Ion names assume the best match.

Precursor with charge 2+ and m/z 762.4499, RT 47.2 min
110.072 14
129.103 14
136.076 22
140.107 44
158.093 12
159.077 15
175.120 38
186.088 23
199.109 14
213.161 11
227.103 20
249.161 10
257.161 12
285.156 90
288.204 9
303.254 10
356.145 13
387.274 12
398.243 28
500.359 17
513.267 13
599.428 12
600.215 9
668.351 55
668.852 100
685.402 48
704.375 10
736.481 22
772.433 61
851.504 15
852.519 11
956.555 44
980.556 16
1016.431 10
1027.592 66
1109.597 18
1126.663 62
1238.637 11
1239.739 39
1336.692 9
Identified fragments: a(2) (158.093) | AS internal (159.077) | y(1) (175.120) | b(2) (186.088) | VI internal (213.161) | a(3) (257.161) | b(3) (285.156) | b(4) (398.243) | y(6) (685.402) | y(7) (772.433) | y(8) (956.555) | y(9) (1027.592) | y(10) (1126.663) | y(11) (1239.739)
Best hit: NAVIVAK[Propionyl]SPASAK[Propionyl]R
Confidence: 90%
Next best: -
Formula: C67H118N20O20 | Precursor error: +1.4 ppm | Protein match: Phosphoribosyl pyrophosphate synthase-associated protein 2 (PRPSAP2, O60256) | Precursor neutral mass: 1522.885 Da

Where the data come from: The sample originates from Homo sapiens. Sample conditions: strain: U2OS; material: cells (histone gel bands from total extract). Enzymatic digestion was performed using trypsin. Note that the data were acquired on Q Exactive HF with HCD fragmentation.